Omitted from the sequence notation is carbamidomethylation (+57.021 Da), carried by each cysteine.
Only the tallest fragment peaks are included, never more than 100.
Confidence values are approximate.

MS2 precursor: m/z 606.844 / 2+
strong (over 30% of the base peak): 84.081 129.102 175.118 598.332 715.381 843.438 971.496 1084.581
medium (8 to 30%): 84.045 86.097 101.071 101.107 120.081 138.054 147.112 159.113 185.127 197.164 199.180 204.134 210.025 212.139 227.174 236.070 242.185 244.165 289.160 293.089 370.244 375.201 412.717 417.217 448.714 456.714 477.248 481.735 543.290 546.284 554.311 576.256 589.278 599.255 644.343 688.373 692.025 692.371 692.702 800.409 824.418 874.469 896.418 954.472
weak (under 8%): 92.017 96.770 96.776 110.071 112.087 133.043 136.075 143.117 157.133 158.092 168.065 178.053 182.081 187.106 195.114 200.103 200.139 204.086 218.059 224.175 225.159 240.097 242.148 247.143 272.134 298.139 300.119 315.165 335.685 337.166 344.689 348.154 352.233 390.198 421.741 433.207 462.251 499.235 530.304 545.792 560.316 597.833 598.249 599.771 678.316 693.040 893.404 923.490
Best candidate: KLQQANLQNR
Assignment confidence: secure, 99%
Close rivals: none close
Mods: none
Elemental formula: C50H89N19O16
Calculated mass: 1211.6735 Da
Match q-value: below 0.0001
Measured neutral mass: 1211.673 Da
Residues whose order the peaks leave open: none
Fragment ions: immonium Q-NH3 at 84.045; immonium K-NH3 at 84.081; immonium L/I at 86.097; immonium Q at 101.071; a1 at 101.107; immonium R-NH3 at 112.087; y1-NH3 at 158.092; y1 at 175.118; b2-H2O at 224.175; b2-NH3 at 225.159; b2 at 242.185; y2-NH3 at 272.134; y2 at 289.160; b3-H2O at 352.233; b3 at 370.244; y3 at 417.217; y4 at 530.304; prec-H2O++ at 597.833; prec-NH3++ at 598.332; y5 at 644.343; y6 at 715.381; y7 at 843.438; y8-NH3 at 954.472; y8 at 971.496; y9 at 1084.581

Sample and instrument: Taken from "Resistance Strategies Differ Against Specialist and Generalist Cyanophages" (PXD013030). The enzyme used for digestion was trypsin. The spectra come from Q Exactive, and fragmentation was by HCD.